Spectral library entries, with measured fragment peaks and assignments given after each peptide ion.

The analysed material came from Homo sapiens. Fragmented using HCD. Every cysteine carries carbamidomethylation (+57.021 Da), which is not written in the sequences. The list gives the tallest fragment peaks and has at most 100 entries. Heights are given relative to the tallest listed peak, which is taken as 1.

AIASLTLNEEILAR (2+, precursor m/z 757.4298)
- (1330.738,0.14)
- (1329.708,0.14)
- (1258.671,0.26)
- (1182.552,0.09)
- (1171.647,0.14)
- (1072.576,1.00)
- (1059.572,0.13)
- (1058.581,0.96) "y9"
- (957.535,0.54) "y8"
- (933.456,0.45)
- (862.437,0.11)
- (844.452,0.77) "y7"
- (784.404,0.09)
- (763.379,0.13)
- (730.400,0.10) "y6"
- (689.338,0.10)
- (680.343,0.13)
- (675.362,0.10)
- (585.968,0.09)
- (562.727,0.09)
- (539.318,0.12) "b6-18"
- (498.433,0.08)
- (472.323,0.10) "y4"
- (359.239,0.17) "y3"
- (325.187,0.24) "b4-18"
- (311.170,0.93)
- (308.157,0.08)
- (296.194,0.12)
- (270.143,0.14)
- (256.165,0.12) "b3"
- (254.149,0.28)
- (246.155,0.12) "y2"
- (215.139,0.08) "int(LT)"
- (211.143,0.08)
- (201.123,0.12) "int(SL)"
- (197.128,0.09) "int(LT-18)"
- (185.128,0.67) "b2"
- (183.148,0.16)
- (175.118,0.41) "y1"
- (173.128,0.13) "int(SL-28)"
- (173.093,0.08)
- (157.133,0.57) "a2"
- (136.075,0.16)
- (120.081,0.17)
Confidence in the match: near certain, 99%

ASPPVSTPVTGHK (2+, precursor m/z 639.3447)
- (1172.480,0.01)
- (1119.630,0.03) "y11"
- (1022.560,0.19) "y10"
- (1016.459,0.04)
- (1001.496,0.01)
- (994.572,0.02)
- (969.405,0.01)
- (929.445,0.01)
- (925.517,0.04) "y9"
- (826.444,0.09) "y8"
- (801.389,0.02)
- (739.409,0.02) "y7"
- (729.855,0.01)
- (633.326,0.01)
- (630.833,0.02) "prec-17^2"
- (630.355,0.02)
- (629.804,0.02)
- (629.331,0.02)
- (605.988,0.01)
- (605.655,0.01)
- (603.836,0.01) "y12^2"
- (603.326,0.01)
- (567.281,0.01)
- (560.311,1.00) "y11^2"
- (551.305,0.08) "y11-18^2"
- (538.303,0.01)
- (534.244,0.02)
- (511.786,0.12) "y10^2"
- (502.785,0.01) "y10-18^2"
- (496.264,0.03)
- (487.262,0.01)
- (473.270,0.02)
- (442.242,0.01) "y4"
- (353.183,0.01) "b4"
- (335.193,0.01)
- (294.182,0.02) "int(PPV)"
- (284.172,0.02) "y2"
- (260.106,0.02)
- (256.131,0.02) "b3"
- (238.121,0.02) "b3-18"
- (234.147,0.01)
- (232.112,0.02)
- (197.129,0.02) "int(PV)"
- (185.092,0.01) "int(SP)"
- (169.134,0.02) "int(PV-28)"
- (167.081,0.01) "int(SP-18)"
- (159.077,0.02) "b2"
- (157.097,0.01) "int(SP-28)"
- (147.113,0.06) "y1"
- (136.075,0.02)
- (130.086,0.01) "y1-17"
- (129.102,0.03) "y1-18"
- (120.080,0.02)
- (117.102,0.02)
- (110.071,0.06) "imm(H)"
Confidence in the match: near certain, 99%